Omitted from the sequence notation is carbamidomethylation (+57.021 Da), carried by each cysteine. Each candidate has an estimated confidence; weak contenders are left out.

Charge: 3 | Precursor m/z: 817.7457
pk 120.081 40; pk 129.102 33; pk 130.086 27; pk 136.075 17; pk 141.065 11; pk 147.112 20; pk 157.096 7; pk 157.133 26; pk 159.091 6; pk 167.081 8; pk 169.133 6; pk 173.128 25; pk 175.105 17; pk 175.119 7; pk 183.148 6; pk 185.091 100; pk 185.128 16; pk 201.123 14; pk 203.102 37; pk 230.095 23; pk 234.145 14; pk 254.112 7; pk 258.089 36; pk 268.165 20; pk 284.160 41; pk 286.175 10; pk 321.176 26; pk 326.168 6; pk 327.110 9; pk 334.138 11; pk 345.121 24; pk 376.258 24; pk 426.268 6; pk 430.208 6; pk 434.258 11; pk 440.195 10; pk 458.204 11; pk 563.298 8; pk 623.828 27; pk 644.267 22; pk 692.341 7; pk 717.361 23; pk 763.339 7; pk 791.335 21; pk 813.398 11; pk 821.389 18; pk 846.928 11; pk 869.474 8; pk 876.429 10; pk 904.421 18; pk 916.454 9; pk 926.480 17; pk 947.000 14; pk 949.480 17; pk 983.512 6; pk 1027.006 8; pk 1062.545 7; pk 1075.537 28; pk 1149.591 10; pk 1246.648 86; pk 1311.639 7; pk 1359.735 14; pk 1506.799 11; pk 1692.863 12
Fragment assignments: immonium F 120.081, y1-H2O 129.102, y1-NH3 130.086, y1 147.112, internal TV-CO 173.128, a2 175.105, b2-H2O 185.091, internal TV 201.123, b2 203.102, internal PC-CO 230.095, y2 234.145, internal PC 258.089, b3-H2O 284.160, y3 321.176, internal PCS-H2O 327.110, internal GEF 334.138, internal PCS 345.121, internal PSLK 426.268, y4 434.258, internal TVPC 458.204, y5 563.298, y11²⁺ 623.828, internal PCSLGE 644.267, y6 692.341, y19³⁺ 717.361, y7 821.389, y15²⁺ 846.928, y17²⁺ 947.000, y8 949.480, y18²⁺ 1027.006, y19²⁺ 1075.537, y10 1149.591, y11 1246.648, y12 1359.735, y13 1506.799, y15 1692.863
Call: TTVPCSLGEFLPSLKEEEISSK
How sure: confident
Modifications: only the fixed ones | Cleavages seen: 17 of 21 | Residues the ladder does not order: S6-L7, G8-E9, S13-L14

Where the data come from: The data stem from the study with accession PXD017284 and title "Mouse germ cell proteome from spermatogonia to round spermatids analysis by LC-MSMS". The biological source of the sample is Mus musculus. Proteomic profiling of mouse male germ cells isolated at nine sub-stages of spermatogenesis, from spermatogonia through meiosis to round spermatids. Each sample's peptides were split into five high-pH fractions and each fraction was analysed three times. The proteins had been digested by trypsin. Fragmentation was carried out by HCD, with Q Exactive HF as the instrument.